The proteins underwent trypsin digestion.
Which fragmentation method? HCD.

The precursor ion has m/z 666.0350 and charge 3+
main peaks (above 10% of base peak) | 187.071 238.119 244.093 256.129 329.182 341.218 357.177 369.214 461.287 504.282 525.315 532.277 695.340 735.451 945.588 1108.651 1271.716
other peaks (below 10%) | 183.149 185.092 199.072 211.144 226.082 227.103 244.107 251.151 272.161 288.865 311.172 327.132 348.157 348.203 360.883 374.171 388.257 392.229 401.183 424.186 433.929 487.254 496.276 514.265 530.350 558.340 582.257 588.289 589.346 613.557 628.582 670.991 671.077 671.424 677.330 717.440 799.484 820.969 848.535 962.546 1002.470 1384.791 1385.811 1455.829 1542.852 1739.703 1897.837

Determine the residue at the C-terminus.
Lysine (K)

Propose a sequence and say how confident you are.
DAGIPSAIYYPIPLHLQK - 99%

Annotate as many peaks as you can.
- 388.257: y3
- 525.315: y4
- 735.451: y6
- 848.535: y7
- 945.588: y8
- 1108.651: y9
- 1271.716: y10
- 1384.791: y11
- 1455.829: y12
- 187.071: b2
- 244.093: b3
- 357.177: b4
- 226.082: b3-18
- 329.182: a4
- 183.149: internal IP-28
- 185.092: internal PS
- 211.144: internal IP
- 238.119: internal PSA-18
- 251.151: internal LH
- 256.129: internal PSA
- 272.161: internal SAI
- 327.132: internal YY
- 348.203: internal PLH
- 369.214: internal IPSA
- 424.186: internal YYP
- 461.287: internal IPLH
- 532.277: internal PSAIY
- 558.340: internal PIPLH
- 589.346: internal PLHLQ
- 671.424: internal PIPLHL
- 695.340: internal PSAIYY

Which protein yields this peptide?
DegT/DnrJ/EryC1/StrS family protein (CT1477, Q8KCE5), residues 308 to 325.